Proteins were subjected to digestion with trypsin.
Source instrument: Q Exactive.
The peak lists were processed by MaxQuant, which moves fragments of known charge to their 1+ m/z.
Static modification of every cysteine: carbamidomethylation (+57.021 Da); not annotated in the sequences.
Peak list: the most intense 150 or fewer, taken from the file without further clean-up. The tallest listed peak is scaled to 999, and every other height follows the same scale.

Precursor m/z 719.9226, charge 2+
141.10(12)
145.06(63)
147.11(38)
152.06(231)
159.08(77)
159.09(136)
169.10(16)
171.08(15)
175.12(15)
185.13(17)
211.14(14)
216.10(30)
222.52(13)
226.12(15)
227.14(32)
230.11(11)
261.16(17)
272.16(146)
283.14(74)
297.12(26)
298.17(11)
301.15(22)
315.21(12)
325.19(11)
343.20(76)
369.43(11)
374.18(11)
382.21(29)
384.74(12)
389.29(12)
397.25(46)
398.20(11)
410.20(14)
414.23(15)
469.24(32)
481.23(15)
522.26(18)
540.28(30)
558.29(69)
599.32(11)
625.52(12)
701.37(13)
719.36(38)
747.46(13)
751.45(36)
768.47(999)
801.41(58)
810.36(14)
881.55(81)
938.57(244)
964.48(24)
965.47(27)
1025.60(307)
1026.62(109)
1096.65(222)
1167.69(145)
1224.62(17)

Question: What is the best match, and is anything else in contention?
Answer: SAIAASGIPALLQAR
Match confidence: very high

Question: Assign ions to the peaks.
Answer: 141.10 = internal PA-CO, 145.06 = internal SG, 159.08 = b2, 169.10 = internal PA, 175.12 = y1, 185.13 = internal AI, 211.14 = internal IP, 216.10 = internal ASG, 230.11 = internal AAS, 272.16 = b3, 325.19 = b4-H2O, 343.20 = b4, 384.74 = y7(2+), 414.23 = b5, 540.28 = b7-H2O, 558.29 = b7, 751.45 = y7-NH3, 768.47 = y7, 881.55 = y8, 938.57 = y9, 1025.60 = y10, 1096.65 = y11, 1167.69 = y12

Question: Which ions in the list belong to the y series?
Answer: y1, y7, y8, y9, y10, y11 and y12.

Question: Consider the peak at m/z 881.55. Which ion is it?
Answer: The m/z 881.55 peak is y8, meaning the last 8 residues (IPALLQAR), charge 1+.